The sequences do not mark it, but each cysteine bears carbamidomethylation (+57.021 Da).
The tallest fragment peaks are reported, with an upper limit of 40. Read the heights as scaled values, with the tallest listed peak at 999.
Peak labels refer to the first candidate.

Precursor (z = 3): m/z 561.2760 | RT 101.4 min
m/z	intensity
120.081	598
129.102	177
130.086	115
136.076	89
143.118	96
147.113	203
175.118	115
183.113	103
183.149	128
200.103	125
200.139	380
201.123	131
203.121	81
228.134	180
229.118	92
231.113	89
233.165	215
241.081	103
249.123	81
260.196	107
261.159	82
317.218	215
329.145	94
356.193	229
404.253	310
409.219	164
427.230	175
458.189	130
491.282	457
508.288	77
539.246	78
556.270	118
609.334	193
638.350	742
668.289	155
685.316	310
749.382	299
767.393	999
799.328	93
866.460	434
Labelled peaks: y1 +K = 147.113, y2 +L = 260.196, y3 +G = 317.218, y4 +S = 404.253, y5 +S = 491.282, y6 +F = 638.350, y7 +E = 767.393, y8 +V = 866.460, b2 +NI = 228.134, b3 +Q = 356.193, b4 +A = 427.230, b5 +E = 556.270, b6 +E = 685.316, y1-H2O = 129.102, y1-NH3 = 130.086, y7-H2O = 749.382, b4-H2O = 409.219, b5-NH3 = 539.246, b6-NH3 = 668.289, b7-NH3 = 799.328, a2 = 200.139, internal-QA = 200.103, internal-VE-CO = 201.123, internal-VE = 229.118, internal-QAE = 329.145, internal-QAEE = 458.189, immonium F = 120.081
Suggested sequence: NIQAEEMVEFSSGLK
Confidence: near certain, 99%
Close rivals: n/a
Modified residues: none | Theoretical neutral mass: 1680.8029 Da | Intensity explained: 83% | Cleavages seen: 13 of 14 | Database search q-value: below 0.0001 | Source protein: ATP synthase subunit alpha (MEDL_55948, A0A8S3UNN8) | Position in protein: 88-102 | Protein's organism: Mytilus edulis | Precursor neutral mass: 1680.806 Da | Stretches of unproven order: N1-I2

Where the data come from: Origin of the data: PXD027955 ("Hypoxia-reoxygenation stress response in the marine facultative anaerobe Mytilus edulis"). This one is from Mytilus edulis. Sample details: material: digestive gland mitochondria; extract: phosphoprotein enrichment; treatment: hypoxia-reoxygenation (10 min anoxia, 15 min reoxygenation). Protease used: trypsin. The spectra were recorded on Q Exactive.